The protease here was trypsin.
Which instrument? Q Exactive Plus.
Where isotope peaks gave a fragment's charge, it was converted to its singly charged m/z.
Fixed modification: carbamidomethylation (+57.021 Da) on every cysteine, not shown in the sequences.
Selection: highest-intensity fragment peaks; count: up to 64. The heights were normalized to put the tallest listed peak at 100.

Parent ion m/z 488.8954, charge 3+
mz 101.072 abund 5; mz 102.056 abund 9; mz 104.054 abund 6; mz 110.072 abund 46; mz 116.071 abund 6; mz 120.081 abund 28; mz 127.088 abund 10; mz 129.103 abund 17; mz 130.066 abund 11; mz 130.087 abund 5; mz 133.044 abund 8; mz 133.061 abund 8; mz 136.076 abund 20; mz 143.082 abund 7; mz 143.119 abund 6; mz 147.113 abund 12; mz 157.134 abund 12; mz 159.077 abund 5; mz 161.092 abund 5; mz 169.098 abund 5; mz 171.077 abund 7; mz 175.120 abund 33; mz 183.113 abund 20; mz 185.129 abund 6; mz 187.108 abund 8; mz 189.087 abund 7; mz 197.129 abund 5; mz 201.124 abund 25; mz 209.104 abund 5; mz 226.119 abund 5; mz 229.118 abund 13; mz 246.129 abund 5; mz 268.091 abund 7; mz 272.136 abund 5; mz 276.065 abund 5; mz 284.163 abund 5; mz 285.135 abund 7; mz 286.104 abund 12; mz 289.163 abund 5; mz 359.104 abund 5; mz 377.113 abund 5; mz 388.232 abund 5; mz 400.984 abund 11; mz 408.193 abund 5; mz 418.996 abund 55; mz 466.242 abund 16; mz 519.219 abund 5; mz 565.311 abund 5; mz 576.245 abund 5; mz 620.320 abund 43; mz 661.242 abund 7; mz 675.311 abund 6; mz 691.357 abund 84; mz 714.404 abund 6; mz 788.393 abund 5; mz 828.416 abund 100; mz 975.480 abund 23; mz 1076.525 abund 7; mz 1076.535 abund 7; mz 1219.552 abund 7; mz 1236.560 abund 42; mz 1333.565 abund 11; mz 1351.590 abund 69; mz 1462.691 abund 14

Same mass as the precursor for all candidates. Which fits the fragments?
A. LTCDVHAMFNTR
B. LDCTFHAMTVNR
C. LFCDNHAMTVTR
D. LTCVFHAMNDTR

Answer: B

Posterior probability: 99%
Labelled peaks: immonium M = 104.054, immonium H = 110.072, immonium F = 120.081, immonium C(cam) = 133.044, y1 = 175.120, a2 = 201.124, int(HA) = 209.104, b2 = 229.118, y2-NH3 = 272.136, int(DC) = 276.065, int(FH) = 285.135, y2 = 289.163, int(DCT-H2O) = 359.104, int(DCT) = 377.113, y3 = 388.232, y5 = 620.320, y6 = 691.357, y7 = 828.416, y8 = 975.480, y9 = 1076.535, y10 = 1236.560, y11 = 1351.590